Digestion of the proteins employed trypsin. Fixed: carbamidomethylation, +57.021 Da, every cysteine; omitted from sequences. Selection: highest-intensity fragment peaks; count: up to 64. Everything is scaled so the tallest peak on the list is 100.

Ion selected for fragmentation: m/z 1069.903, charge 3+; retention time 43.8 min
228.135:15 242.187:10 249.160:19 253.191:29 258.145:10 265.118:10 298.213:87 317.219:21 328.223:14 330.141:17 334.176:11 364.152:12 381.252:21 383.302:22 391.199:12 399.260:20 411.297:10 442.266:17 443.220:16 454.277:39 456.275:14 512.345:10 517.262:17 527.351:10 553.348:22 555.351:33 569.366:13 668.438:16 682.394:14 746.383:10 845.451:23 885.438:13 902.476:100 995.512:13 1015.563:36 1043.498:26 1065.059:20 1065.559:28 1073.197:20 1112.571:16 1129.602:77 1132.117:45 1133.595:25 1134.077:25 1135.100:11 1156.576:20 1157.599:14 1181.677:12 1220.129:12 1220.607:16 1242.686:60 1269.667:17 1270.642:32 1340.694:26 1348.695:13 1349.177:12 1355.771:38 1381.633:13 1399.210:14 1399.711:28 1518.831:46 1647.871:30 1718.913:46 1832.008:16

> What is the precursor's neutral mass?
Evaluating 3 × (m/z − 1.00728) gives 3206.687 Da.

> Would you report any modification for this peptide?
No reportable modification.

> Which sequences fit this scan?
1. IALITGVTGQDGSYLAEYLLNLGYEVHGLK (secure)

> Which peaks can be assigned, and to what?
int. LN 228.135, y2-H2O 242.187, int. TGV 258.145, b3 298.213, y3 317.219, int. LIT 328.223, int. LGY 334.176, int. AEY 364.152, a4 383.302, int. ALIT 399.260, b4 411.297, y4 454.277, b5 512.345, y5 553.348, b6 569.366, b7 668.438, y6 682.394, y7 845.451, y8-NH3 885.438, y8 902.476, y9 1015.563, y10-NH3 1112.571, y10 1129.602, y22(2+) 1220.129, y11 1242.686, y23(2+) 1270.642, y25(2+) 1348.695, y12 1355.771, y26(2+) 1399.210, y26(2+)+i 1399.711, y13 1518.831, y14 1647.871, y15 1718.913, y16 1832.008

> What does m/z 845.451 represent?
m/z 845.451 is identified as y7, representing the last 7 residues (YEVHGLK), charge 1+.

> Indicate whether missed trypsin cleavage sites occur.
No, none.

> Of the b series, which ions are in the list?
b3, b4, b5, b6 and b7.